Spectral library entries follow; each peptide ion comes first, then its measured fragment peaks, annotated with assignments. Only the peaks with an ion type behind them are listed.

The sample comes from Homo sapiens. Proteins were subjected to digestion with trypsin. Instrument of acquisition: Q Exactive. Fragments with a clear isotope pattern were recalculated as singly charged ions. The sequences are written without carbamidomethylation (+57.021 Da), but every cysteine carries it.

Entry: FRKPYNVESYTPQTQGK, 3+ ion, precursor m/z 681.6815
(147.112,3%) [y1]
(186.124,6%) [y2-H2O]
(204.134,11%) [y2]
(214.119,2%) [int NV]
(226.118,4%) [int PQ]
(287.149,5%) [b2-NH3]
(304.176,5%) [b2]
(309.158,3%) [int TPQ-H2O]
(315.164,4%) [y3-NH3]
(327.168,4%) [int TPQ]
(329.679,15%) [y6^2]
(332.193,3%) [y3]
(380.204,3%) [y7^2]
(395.206,14%) [b6-NH3^2]
(432.271,4%) [b3]
(433.241,13%) [y4]
(444.737,6%) [b7-NH3^2]
(455.226,5%) [int PQTQ]
(517.773,9%) [b8^2]
(552.278,3%) [b9-H2O^2]
(561.294,13%) [y5]
(640.337,4%) [y6-H2O]
(658.352,100%) [y6]
(684.344,4%) [b11-H2O^2]
(692.387,4%) [b5]
(759.399,20%) [y7]
(806.422,12%) [b6]
(847.418,3%) [b14-H2O^2]
(877.504,53%) [a7]
(905.499,13%) [b7]
(922.466,11%) [y8]
(1009.490,28%) [y9]
(1034.542,5%) [b8]
(1138.549,18%) [y10]
(1237.593,3%) [y11]
(1284.623,3%) [b10]
(1385.693,7%) [b11]
(2043.028,10%) [p]
Confidence: confident